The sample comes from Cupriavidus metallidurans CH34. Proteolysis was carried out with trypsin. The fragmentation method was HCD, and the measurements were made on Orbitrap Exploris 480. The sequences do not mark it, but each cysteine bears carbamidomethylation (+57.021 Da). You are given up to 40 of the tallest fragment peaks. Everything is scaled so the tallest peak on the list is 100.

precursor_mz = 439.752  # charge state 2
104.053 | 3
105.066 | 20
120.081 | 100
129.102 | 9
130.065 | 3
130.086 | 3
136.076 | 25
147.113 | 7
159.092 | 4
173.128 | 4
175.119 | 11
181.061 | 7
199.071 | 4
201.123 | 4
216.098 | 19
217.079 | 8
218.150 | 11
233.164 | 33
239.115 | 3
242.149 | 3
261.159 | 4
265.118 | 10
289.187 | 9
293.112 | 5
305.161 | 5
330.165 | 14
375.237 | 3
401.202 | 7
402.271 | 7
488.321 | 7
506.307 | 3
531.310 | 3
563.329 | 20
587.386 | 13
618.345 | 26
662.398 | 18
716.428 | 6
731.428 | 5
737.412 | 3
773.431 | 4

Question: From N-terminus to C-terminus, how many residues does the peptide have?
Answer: It has 8 residues.

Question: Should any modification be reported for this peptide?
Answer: Nope.

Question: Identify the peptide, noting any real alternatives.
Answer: FLSELAAK
P(correct): 99%

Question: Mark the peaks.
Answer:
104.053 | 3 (unassigned)
105.066 | 20 (unassigned)
120.081 | 100 (Imm-F)
129.102 | 9 (y1-H2O)
130.065 | 3 (unassigned)
130.086 | 3 (y1-NH3)
136.076 | 25 (unassigned)
147.113 | 7 (y1)
159.092 | 4 (unassigned)
173.128 | 4 (unassigned)
175.119 | 11 (unassigned)
181.061 | 7 (unassigned)
199.071 | 4 (int. SE-H2O)
201.123 | 4 (y2-NH3)
216.098 | 19 (unassigned)
217.079 | 8 (int. SE)
218.150 | 11 (y2)
233.164 | 33 (a2)
239.115 | 3 (unassigned)
242.149 | 3 (unassigned)
261.159 | 4 (b2)
265.118 | 10 (unassigned)
289.187 | 9 (y3)
293.112 | 5 (unassigned)
305.161 | 5 (unassigned)
330.165 | 14 (int. LSE)
375.237 | 3 (unassigned)
401.202 | 7 (int. SELA)
402.271 | 7 (y4)
488.321 | 7 (unassigned)
506.307 | 3 (unassigned)
531.310 | 3 (y5)
563.329 | 20 (unassigned)
587.386 | 13 (unassigned)
618.345 | 26 (y6)
662.398 | 18 (unassigned)
716.428 | 6 (unassigned)
731.428 | 5 (y7)
737.412 | 3 (unassigned)
773.431 | 4 (unassigned)

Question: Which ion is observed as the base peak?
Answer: m/z 120.081 is assigned as Imm-F, that is, the immonium ion of phenylalanine.